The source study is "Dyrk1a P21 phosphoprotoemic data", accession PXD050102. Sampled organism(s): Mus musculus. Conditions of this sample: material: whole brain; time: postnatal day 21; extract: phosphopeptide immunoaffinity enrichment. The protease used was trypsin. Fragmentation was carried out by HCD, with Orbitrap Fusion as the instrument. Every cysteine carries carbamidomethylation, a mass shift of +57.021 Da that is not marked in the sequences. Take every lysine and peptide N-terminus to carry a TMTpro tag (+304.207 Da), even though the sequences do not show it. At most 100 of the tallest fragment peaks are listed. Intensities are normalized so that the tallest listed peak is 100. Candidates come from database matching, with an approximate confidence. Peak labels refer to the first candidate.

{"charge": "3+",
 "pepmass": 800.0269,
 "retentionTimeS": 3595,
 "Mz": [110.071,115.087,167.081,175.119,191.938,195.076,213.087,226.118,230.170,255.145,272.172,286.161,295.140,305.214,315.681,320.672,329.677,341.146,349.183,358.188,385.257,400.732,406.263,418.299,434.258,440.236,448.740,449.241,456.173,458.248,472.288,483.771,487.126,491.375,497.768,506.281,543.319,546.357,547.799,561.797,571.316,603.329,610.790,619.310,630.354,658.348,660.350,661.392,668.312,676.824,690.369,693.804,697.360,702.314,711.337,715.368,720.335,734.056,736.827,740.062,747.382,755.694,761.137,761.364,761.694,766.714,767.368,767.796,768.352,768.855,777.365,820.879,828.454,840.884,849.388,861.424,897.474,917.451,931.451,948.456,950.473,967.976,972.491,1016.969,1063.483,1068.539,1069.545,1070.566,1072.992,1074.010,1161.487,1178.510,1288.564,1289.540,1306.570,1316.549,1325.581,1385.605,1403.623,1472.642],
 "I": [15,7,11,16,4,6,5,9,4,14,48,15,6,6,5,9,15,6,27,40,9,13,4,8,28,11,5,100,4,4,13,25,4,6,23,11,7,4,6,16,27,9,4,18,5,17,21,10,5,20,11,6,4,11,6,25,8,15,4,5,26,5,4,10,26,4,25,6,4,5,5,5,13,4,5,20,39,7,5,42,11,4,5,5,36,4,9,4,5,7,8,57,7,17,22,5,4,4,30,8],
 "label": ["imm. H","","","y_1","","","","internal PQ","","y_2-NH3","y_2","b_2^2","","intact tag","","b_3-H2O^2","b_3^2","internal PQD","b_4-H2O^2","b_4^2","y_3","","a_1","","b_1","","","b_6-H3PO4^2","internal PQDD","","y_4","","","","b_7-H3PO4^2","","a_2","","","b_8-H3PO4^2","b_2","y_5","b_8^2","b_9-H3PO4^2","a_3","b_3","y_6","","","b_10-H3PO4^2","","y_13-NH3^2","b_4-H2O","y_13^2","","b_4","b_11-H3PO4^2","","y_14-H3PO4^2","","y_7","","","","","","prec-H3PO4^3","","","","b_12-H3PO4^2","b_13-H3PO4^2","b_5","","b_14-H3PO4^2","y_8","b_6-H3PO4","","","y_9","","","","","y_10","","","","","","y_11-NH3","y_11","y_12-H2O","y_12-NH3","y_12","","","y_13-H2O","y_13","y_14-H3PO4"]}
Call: EHSGLS[+79.9663]PQDDSNSGMSIPR
Probability: 99%
Modified residues: phosphorylation on S6
Precursor mass error: -0.2 ppm
Bonds covered: 18 of 18
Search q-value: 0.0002
Protein's organism: Mus musculus